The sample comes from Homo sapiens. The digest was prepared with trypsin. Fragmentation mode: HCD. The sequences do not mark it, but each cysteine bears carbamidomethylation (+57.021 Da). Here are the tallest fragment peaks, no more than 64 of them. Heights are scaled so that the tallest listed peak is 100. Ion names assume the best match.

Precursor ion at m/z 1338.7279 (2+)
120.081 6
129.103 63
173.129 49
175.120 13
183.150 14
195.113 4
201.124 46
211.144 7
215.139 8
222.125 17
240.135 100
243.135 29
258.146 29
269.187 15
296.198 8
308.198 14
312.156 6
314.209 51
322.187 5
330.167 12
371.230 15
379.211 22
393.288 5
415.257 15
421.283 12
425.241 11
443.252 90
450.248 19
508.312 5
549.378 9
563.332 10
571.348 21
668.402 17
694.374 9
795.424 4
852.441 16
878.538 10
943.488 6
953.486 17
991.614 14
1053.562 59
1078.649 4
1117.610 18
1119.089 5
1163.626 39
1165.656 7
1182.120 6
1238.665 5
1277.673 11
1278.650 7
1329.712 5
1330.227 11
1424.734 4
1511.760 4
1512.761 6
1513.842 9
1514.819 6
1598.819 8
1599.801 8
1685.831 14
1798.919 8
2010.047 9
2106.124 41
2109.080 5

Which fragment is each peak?
175.120: y1
322.187: y2
379.211: y3
450.248: y4
563.332: y5
694.374: y6
795.424: y7
852.441: y8
953.486: y9
1163.626: y11
1277.673: y12
1424.734: y13
1511.760: y14
1598.819: y15
1685.831: y16
1798.919: y17
2106.124: y20
1053.562: y20++
1117.610: y21++
1182.120: y22++
1238.665: y23++
201.124: b2
314.209: b3
443.252: b4
571.348: b5
668.402: b6
878.538: b8
991.614: b9
1078.649: b10
1513.842: b14
296.198: b3-H2O
425.241: b4-H2O
173.129: a2
415.257: a4
1329.712: precursor-H2O++
1330.227: precursor-NH3++
183.150: int(PI-CO)
195.113: int(PP)
211.144: int(PI)
215.139: int(IT)
240.135: int(EK-H2O)
243.135: int(IE)
258.146: int(EK)
308.198: int(PPI)
371.230: int(IEK)
421.283: int(PPIL)
508.312: int(PPILS)
120.081: immonium F
1512.761: y14 iso1

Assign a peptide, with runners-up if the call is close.
SLIEKPPILSSSFNPITGTMLAGFR
Estimated probability: 99%
Not ruled out: none in contention

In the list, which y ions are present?
y1, y2, y3, y4, y5, y6, y7, y8, y9, y11, y12, y13, y14, y15, y16, y17, y20, y21, y22 and y23.

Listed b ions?
b2, b3, b4, b5, b6, b8, b9, b10 and b14.

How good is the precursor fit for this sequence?
Computed m/z 1338.7251, giving +2.1 ppm error.

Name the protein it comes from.
Mediator of RNA polymerase II transcription subunit 19 (MED19, A0JLT2), residues 129 to 153.